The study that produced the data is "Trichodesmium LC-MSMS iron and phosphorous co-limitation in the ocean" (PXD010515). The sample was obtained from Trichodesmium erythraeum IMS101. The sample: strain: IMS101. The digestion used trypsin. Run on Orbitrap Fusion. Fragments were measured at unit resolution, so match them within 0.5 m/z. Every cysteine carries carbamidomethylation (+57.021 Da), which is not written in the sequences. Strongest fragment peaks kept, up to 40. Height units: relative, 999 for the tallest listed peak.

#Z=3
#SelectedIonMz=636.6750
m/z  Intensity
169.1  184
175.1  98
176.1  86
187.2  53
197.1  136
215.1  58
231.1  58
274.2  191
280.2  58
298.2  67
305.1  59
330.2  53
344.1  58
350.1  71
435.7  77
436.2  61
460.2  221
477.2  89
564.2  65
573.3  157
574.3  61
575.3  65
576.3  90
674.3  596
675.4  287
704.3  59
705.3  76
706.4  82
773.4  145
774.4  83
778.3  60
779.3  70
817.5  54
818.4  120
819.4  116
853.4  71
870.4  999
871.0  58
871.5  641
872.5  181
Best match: FTIDVSDFIPVTLGEVR
Reliability: 99%
Mods: none | Theoretical neutral mass: 1907.0040 Da | Error: -0.4 ppm | Explained intensity: 59% | Bonds covered: 10 of 16 | From protein: Peptidase S8 and S53, subtilisin, kexin, sedolisin (Tery_2362, Q112J2) | Location: 644-660 | Species: Trichodesmium erythraeum | Observed mass: 1907.003 Da | Order not shown by the fragments: F1-D4, S6-D7, F8-I9, G14-E15
Peak assignments: y8 = 870.4; y6 = 674.3; y6 iso1 = 675.4; y4 = 460.2; y2 = 274.2; y5 = 573.3; y7 = 773.4; b15^2 = 818.4; y1 = 175.1; b5 = 576.3; b4 = 477.2; y7 iso1 = 774.4; y8^2 = 435.7; y8-17 = 853.4; y5 iso1 = 574.3; b7 = 778.3; b3-18 = 344.1